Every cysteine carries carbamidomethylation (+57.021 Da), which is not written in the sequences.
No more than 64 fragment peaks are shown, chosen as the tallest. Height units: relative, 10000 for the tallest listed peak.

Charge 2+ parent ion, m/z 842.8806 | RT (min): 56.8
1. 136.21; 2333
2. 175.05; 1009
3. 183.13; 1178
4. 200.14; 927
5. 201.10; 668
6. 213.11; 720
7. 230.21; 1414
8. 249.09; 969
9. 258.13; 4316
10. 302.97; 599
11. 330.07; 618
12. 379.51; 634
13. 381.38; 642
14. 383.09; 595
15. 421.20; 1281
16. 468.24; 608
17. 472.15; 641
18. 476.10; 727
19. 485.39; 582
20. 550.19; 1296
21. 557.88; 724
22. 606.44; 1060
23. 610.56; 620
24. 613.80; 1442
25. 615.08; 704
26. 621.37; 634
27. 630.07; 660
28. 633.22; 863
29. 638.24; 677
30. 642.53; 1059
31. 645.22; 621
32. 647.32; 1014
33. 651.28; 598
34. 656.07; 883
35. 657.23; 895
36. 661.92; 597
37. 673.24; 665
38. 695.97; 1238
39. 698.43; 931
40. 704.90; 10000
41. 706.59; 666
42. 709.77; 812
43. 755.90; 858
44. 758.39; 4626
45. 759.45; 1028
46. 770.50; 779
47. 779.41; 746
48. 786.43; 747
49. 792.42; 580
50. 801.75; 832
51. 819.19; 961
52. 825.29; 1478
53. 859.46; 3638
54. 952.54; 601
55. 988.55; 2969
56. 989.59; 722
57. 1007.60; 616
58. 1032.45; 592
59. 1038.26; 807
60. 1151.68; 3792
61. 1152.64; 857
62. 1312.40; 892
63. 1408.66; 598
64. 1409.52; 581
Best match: LYPCYETPEELDR (confidence 99%)
Modifications: only the fixed ones
Formula: C74H109N17O26S
Calculated monoisotopic mass: 1683.7450 Da
Intensity explained: 48%
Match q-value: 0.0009
From protein: Glutamate--tRNA ligase 2 (gltX2, A9W982)
Protein positions: 96-108
Organism: Methylorubrum extorquens
Order not fixed by the main ion series: P3-C4, P8-D12
Matched peaks:
ion	m/z
y1 +R	175.05
y6	758.39
y7 +T	859.46
y8 +E	988.55
y9 +Y	1151.68
y11 +PC	1408.66
y11(2+)	704.90
y12(2+) +Y	786.43
y7-H2O(2+)	421.20
y10-H2O(2+)	647.32
y11-H2O(2+)	695.97
a2	249.09
immonium Y	136.21
y6 isotope	759.45
y8 isotope	989.59
y9 isotope	1152.64
y11 isotope	1409.52

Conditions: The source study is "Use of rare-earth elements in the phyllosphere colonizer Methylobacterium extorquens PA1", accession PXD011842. The specimen is from Methylorubrum extorquens PA1. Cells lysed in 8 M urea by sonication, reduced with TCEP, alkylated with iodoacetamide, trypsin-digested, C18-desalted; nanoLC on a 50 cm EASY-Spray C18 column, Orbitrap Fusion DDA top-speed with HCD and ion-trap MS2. Conditions of this sample: strain: PA1; material: bacterial cells; setting: in planta (Arabidopsis thaliana phyllosphere). Protein cleavage by trypsin. Fragment spectra were generated by HCD and measured on Orbitrap Fusion. The fragment scans are low resolution (about ±0.5 m/z).